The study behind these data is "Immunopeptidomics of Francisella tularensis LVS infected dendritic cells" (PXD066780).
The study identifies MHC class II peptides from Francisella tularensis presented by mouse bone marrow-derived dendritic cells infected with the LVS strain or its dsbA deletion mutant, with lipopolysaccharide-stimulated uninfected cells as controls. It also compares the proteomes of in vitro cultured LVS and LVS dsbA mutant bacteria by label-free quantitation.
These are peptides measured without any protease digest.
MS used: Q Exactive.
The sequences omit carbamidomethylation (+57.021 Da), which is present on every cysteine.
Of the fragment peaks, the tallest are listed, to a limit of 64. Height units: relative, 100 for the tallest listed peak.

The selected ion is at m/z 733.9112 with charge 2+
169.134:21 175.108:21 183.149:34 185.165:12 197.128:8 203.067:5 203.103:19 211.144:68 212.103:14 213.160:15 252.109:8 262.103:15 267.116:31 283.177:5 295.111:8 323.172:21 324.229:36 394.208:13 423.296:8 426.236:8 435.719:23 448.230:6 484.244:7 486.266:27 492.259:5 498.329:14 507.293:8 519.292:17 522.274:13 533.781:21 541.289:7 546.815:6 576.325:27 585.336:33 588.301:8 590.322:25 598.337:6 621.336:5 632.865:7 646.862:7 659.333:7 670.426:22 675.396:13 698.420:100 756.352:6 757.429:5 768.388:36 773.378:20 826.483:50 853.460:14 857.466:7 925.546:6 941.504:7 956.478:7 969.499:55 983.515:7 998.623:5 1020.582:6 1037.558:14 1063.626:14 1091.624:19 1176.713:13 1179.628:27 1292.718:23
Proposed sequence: MYKVHNPVPLIVG, firm
Modified residues: none
Chemical formula: C69H111N17O16S
Monoisotopic mass: 1465.8115 Da
Intensity explained: 32%
Bonds covered: 9 of 12
Taxon: Mus musculus
Measured neutral mass: 1465.808 Da
Peak labels: b8 (969.499) | int(PLI) (324.229) | a2 (267.116) | b10 (1179.628) | b10 2+ (590.322) | b7 2+ (435.719) | b11 (1292.718) | b9 2+ (533.781) | y2 (175.108) | b6 (773.378) | y5 (498.329) | b4 (522.274) | b2 (295.111) | int(VPLI) (423.296) | b11 2+ (646.862) | b5 (659.333) | a8 (941.504) | int(VHNP) (448.230) | b6-NH3 (756.352)